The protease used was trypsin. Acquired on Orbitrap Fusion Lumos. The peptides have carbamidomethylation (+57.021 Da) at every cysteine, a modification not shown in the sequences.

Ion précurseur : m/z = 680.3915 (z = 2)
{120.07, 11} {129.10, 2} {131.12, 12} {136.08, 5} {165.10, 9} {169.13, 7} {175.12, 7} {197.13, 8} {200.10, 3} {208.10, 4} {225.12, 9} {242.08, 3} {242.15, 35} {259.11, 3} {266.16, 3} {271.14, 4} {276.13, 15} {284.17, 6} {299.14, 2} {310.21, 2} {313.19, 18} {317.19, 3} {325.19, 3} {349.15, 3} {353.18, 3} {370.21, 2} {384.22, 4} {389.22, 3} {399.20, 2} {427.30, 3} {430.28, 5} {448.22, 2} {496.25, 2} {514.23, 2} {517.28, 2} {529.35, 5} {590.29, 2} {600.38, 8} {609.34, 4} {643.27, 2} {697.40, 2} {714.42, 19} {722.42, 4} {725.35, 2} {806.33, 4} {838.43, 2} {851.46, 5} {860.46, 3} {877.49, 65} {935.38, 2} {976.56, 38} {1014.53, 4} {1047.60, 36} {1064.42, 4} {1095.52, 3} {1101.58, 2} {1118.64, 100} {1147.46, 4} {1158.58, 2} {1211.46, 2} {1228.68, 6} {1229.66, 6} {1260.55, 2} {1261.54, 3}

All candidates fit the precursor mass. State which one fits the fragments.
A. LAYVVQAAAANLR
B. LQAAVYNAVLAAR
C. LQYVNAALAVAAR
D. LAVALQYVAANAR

Option B, LQAAVYNAVLAAR. b and y ions matched: 1 for A, 13 for B, 5 for C and 1 for D.

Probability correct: 0.99
Fragment ions: [(175.12, "y1"), (317.19, "y3"), (430.28, "y4"), (529.35, "y5"), (600.38, "y6"), (714.42, "y7"), (877.49, "y8"), (976.56, "y9"), (1047.60, "y10"), (1118.64, "y11"), (242.15, "b2"), (313.19, "b3"), (384.22, "b4"), (697.40, "y7-NH3"), (860.46, "y8-NH3"), (1229.66, "y12-NH3"), (225.12, "b2-NH3"), (200.10, "internal-QA"), (271.14, "internal-QAA"), (349.15, "internal-YNA"), (370.21, "internal-QAAV"), (448.22, "internal-AVYN"), (136.08, "imm(Y)")]
Likely interfering peptide: FQLQPVLM(ox)EEYEDDHK, 3+, precursor 679.65. Ions: b2 276.13, y2 284.17, b3 389.22, y3 399.20, y4 514.23, b4 517.28, y5 643.27, y6 806.33, y7 935.38, y8 1064.42, y9 1211.46